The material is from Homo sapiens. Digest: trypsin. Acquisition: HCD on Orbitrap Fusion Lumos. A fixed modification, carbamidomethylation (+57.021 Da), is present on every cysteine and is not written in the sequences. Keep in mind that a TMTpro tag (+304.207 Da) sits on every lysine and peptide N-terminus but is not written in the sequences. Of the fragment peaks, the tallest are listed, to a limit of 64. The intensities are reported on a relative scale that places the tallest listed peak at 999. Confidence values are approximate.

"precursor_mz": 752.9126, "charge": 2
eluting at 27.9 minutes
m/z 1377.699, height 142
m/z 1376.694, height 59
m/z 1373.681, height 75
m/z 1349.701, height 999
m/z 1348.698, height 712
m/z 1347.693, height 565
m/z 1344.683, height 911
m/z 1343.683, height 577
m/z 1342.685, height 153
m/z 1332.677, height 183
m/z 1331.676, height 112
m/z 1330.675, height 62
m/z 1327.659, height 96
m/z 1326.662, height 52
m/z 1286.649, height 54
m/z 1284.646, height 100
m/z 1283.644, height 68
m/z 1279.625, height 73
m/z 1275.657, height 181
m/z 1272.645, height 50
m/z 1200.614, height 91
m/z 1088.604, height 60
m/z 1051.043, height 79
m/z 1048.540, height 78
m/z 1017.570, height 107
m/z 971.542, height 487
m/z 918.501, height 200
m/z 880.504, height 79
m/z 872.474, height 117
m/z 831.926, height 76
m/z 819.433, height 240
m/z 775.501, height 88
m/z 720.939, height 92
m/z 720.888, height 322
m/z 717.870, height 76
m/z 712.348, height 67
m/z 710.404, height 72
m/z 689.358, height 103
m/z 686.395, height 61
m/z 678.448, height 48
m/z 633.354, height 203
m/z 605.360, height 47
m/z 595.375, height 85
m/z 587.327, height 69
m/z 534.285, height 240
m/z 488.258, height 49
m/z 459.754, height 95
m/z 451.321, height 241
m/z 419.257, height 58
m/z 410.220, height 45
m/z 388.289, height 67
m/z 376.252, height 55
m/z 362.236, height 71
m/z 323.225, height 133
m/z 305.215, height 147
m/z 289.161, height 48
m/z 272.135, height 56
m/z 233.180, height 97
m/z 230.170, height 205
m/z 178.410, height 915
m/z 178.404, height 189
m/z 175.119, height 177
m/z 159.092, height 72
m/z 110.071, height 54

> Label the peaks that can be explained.
y8 = 971.54, b5 = 819.43, b3 = 534.29, b4 = 633.35, b6 = 918.50, y1 = 175.12, cleaved tag = 305.22, y7 = 872.47, b7 = 1017.57, imm W = 159.09, b1 = 362.24, y5 = 587.33, y6 = 686.40, b8 = 1088.60, b2 = 419.26, y2-NH3 = 272.14, y4 = 488.26, y2 = 289.16, a4 = 605.36

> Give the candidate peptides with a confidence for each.
- GGDVWVVAQNR [very high]